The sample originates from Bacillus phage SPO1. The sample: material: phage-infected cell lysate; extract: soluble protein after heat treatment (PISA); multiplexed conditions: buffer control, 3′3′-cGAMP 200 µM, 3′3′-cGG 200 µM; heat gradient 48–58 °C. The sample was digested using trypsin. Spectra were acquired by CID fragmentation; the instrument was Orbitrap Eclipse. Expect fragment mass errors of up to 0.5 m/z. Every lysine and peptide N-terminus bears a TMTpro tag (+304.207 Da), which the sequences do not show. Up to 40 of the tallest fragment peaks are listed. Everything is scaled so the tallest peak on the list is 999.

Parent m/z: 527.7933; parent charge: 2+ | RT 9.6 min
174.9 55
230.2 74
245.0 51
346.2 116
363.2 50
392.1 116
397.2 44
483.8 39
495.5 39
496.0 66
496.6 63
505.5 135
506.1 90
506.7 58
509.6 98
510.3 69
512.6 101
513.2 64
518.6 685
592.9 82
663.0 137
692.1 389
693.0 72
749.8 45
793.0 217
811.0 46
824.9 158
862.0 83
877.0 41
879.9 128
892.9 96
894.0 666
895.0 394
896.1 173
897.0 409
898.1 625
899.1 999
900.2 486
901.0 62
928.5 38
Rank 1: SGSGVTSR, very likely
Modified residues: only the fixed ones
Formula: C36[13C]7H76N12[15N]2O16
Precursor mass error: -1.8 ppm
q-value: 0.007
Observed mass: 1053.572 Da
Stretches of unproven order: G2-G4
Fragment matches:
  174.9 y1
  245.0 y2-NH3
  392.1 b1
  518.6 parent-H2O++
  592.9 b4
  663.0 y7
  692.1 b5
  693.0 b5 iso1
  793.0 b6
  862.0 b7-H2O